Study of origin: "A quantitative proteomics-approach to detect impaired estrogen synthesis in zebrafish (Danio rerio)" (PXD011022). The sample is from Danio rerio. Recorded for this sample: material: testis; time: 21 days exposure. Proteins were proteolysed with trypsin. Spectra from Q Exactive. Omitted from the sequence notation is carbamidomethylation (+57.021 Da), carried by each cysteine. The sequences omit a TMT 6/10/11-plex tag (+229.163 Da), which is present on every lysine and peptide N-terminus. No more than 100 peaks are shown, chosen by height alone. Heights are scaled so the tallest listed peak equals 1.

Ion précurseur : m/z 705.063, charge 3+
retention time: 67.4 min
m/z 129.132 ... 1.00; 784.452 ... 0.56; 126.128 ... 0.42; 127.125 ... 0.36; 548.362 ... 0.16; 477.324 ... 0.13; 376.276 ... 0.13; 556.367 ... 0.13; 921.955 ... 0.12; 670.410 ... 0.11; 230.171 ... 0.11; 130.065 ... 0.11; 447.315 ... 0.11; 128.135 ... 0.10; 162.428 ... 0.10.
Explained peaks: 126.128 = reporter; 127.125 = reporter; 128.135 = reporter; 129.132 = reporter; 230.171 = whole tag; 376.276 = y1; 477.324 = y2; 548.362 = y3; 556.367 = b3; 670.410 = b4; 784.452 = b5
Top hit: NLVNNPLAQADWATK
Conf.: 90%
Modified residues: only the fixed ones | Cleavages seen: 6 of 14 | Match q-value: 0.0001 | Taxon: Danio rerio | Measured neutral mass: 2112.167 Da | Stretches of unproven order: N1-V3, P6-W12